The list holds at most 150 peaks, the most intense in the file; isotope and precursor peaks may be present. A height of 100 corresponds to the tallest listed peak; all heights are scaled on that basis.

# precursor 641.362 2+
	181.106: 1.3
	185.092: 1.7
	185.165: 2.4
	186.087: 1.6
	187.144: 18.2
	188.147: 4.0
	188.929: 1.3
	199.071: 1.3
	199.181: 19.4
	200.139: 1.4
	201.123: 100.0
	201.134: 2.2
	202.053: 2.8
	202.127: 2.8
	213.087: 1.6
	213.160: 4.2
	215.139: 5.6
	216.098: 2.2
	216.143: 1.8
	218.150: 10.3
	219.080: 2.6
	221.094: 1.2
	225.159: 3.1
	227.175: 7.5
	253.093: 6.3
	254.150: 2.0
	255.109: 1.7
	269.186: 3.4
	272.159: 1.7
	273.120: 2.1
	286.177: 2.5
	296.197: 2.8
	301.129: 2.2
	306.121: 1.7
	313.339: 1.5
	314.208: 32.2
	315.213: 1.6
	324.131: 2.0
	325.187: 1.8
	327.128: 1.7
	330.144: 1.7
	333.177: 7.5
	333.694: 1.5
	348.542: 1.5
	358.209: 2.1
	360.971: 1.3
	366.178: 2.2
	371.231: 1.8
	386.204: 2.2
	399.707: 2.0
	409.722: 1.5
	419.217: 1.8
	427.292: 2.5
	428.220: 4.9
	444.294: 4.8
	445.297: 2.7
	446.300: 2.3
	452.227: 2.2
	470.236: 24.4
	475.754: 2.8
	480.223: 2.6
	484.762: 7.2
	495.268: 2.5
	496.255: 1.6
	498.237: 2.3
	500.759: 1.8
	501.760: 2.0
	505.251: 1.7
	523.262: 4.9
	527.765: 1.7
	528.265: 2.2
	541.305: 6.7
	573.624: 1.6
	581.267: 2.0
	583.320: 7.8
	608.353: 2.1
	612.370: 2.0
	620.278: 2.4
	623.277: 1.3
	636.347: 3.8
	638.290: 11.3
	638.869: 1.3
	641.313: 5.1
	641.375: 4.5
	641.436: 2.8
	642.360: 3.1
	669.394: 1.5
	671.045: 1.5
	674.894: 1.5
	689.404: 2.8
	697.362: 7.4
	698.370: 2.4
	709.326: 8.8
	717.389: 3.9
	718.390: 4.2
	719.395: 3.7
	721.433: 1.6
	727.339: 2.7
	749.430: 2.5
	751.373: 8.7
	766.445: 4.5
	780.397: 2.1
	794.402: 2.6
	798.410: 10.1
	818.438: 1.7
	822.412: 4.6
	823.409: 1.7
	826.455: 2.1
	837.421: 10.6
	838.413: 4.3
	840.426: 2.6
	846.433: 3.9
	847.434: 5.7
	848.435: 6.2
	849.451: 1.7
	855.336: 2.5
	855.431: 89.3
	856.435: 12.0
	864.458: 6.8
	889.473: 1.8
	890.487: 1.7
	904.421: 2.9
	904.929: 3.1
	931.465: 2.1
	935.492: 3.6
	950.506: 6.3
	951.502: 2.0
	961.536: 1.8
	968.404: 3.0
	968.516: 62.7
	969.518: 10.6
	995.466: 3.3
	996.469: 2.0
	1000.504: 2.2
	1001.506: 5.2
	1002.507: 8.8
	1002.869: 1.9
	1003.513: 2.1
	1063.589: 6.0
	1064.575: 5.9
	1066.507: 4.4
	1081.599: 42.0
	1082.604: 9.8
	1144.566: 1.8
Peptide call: TVILGTNLHDAK
Assignment confidence: 99%
Other candidates: nothing close
PTMs: none; Molecular formula: C56H96N16O18; Theoretical neutral mass: 1280.7089 Da; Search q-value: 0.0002; Organism: Chlorobaculum tepidum; Cleavage: one end was not made by the enzyme
Fragment matches:
internal VI-CO	185.17
internal IL-CO	199.18
y2-H2O	200.14
b2	201.12
b2 iso1	202.13
internal VI	213.16
internal TN	216.10
y2	218.15
internal IL	227.18
internal HD	253.09
internal LGT-H2O	254.15
internal GTN-H2O	255.11
internal LGT	272.16
internal GTN	273.12
b3-H2O	296.20
b3	314.21
b3 iso1	315.21
internal HDA	324.13
y3	333.18
internal LHD	366.18
internal LGTN	386.20
y7^2	399.71
y8-H2O^2	419.22
b4	427.29
y8^2	428.22
y4-H2O	452.23
y4	470.24
y9-H2O^2	475.75
internal NLHD	480.22
y9^2	484.76
y10^2	541.31
y5	583.32
y6	697.36
y6 iso1	698.37
y7-H2O	780.40
y7	798.41
y8-H2O	837.42
y8-NH3	838.41
y8	855.43
y8 iso1	856.44
y9-H2O	950.51
y9-H2O iso1	951.50
y9	968.52
y9 iso1	969.52
y10-H2O	1063.59
b10	1064.58
y10	1081.60
y10 iso1	1082.60

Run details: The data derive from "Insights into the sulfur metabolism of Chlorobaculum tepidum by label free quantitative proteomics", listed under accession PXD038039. Material from Chlorobaculum tepidum TLS was analysed. The sample: material: whole cell lysate; time: 40 hours post incubation. The peptides result from digestion with trypsin. The fragments were produced by HCD.